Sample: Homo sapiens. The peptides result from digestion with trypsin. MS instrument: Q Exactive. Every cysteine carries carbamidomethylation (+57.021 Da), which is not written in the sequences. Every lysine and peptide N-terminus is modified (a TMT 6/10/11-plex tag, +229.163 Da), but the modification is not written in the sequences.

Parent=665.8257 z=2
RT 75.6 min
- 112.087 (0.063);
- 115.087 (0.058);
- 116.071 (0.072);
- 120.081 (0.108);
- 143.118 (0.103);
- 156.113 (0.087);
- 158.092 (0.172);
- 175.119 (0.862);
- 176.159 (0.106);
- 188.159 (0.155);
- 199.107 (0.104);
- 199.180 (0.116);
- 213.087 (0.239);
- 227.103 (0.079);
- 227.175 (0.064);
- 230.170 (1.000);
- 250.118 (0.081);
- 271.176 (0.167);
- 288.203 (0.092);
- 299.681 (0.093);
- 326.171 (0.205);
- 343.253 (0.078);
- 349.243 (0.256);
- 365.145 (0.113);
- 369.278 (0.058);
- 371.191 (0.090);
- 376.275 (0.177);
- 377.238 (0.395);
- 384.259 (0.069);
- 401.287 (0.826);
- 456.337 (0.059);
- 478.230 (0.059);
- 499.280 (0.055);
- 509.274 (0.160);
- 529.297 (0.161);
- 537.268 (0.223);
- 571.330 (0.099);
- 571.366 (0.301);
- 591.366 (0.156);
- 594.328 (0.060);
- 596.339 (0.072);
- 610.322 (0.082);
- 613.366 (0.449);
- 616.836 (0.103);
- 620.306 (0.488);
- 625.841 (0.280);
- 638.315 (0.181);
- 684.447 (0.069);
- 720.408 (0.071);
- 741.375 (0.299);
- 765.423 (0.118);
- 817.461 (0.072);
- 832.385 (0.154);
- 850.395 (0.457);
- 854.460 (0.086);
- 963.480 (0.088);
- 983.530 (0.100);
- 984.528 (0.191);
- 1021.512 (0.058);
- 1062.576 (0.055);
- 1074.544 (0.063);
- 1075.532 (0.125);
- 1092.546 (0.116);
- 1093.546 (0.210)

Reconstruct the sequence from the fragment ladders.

The precursor is at m/z 665.8257, its charge is 2+, and its neutral mass is 1329.637 Da.

Reading from the C-terminal end, the y series starts at water plus a proton (19.018):
y1 175.119: +156.101 = R
y2 288.203: +113.084 = L/I
y3 401.287: +113.084 = L/I
y5 613.366: +212.079 = a gap that could be D + P
From the last y ion to the intact peptide (MH+): 717.28 = an open gap

The b-ion series, read from the N-terminus, with a start of 1.007 (one proton):
b1 377.238: +376.231 = F with the terminal +229.16
b2 537.268: +160.030 = C(+57.02)

Joining the ladders at b 537.268 and y 613.366: 181.02 = T(+79.97)

Sequence with mass gaps: FCT(+79.97)(212.079 Da)LLR. Read L as L or I.

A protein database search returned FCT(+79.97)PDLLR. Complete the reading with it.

212.079: PD, 212.080 by calculation
Total: 1329.636 Da calculated, 1329.637 Da from the precursor.

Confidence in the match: 0.99
Ion assignments: imm(R-NH3) 112.09 | imm(F) 120.08 | y_1-NH3 158.09 | y_1 175.12 | LL-CO internal 199.18 | PD internal 213.09 | LL internal 227.18 | intact tag 230.17 | y_2-NH3 271.18 | y_2 288.20 | PDL internal 326.17 | a_1 349.24 | b_1 377.24 | y_3-NH3 384.26 | y_3 401.29 | a_2 509.27 | b_2 537.27 | y_5-NH3 596.34 | y_5 613.37 | p-H3PO4 2+ 616.84 | b_3-H3PO4 620.31 | b_5-H3PO4 832.39